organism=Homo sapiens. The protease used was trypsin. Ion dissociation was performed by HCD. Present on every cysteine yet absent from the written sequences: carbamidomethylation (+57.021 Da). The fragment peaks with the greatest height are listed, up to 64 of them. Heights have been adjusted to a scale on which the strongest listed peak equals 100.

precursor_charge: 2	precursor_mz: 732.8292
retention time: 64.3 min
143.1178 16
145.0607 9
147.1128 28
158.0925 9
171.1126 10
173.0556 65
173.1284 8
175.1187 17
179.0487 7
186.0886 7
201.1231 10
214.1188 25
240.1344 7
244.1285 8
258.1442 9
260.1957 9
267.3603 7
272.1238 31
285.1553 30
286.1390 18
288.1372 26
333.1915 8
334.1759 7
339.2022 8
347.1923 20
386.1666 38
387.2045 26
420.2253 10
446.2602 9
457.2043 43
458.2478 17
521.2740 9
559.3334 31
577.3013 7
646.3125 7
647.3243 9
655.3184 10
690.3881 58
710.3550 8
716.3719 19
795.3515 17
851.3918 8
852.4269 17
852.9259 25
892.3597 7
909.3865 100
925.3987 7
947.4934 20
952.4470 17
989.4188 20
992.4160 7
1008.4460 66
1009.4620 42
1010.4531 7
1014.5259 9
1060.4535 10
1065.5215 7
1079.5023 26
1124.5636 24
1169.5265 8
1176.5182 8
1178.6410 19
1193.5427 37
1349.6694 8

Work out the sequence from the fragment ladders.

Neutral precursor mass: 1463.644 Da, from m/z 732.8292 at charge 2+.

y ions in order from the C-terminus, measured from water plus a proton (19.018):
y1 147.1128: +128.0950 = K
y2 333.1915: +186.0787 = W
y3 420.2253: +87.0338 = S
y4 521.2740: +101.0487 = T
y6 795.3515: +274.0775 = a mass that would fit C(+57.02) + N
y7 909.3865: +114.0350 = N
y8 1008.4460: +99.0595 = V
y9 1079.5023: +71.0563 = A
y10 1193.5427: +114.0404 = N
Remaining mass between the last y ion and MH+: 271.11 = a mass that would fit D + R

From the N-terminus, the b series, with one proton (1.007) as its origin:
b? 173.0556: +172.0483 = a mass that would fit D + G
b? 272.1238: +99.0682 = V
b? 386.1666: +114.0428 = N
b? 457.2043: +71.0377 = A

Together the steps give [gap 172.0483]VNAVN[gap 274.0775]TSWK, with each open stretch written as its mass.

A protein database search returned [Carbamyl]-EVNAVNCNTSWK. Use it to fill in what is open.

The gap of 172.0483 is [Carbamyl]-E, calculated 172.048.
The gap of 274.0775 is C[Carbamidomethyl]N, calculated 274.074.
Whole peptide: calculated 1463.646 Da, measured 1463.644.

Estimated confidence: almost certain
Annotation: 143.1178 = internal AV-CO, 145.0607 = a1, 147.1128 = y1, 158.0925 = internal NA-CO, 171.1126 = internal AV, 173.0556 = b1, 186.0886 = internal NA, 214.1188 = internal VN, 244.1285 = a2, 272.1238 = b2, 285.1553 = internal VNA, 333.1915 = y2, 386.1666 = b3, 420.2253 = y3, 457.2043 = b4, 521.2740 = y4, 795.3515 = y6, 892.3597 = y7-NH3, 909.3865 = y7, 1008.4460 = y8, 1079.5023 = y9, 1176.5182 = y10-NH3, 1193.5427 = y10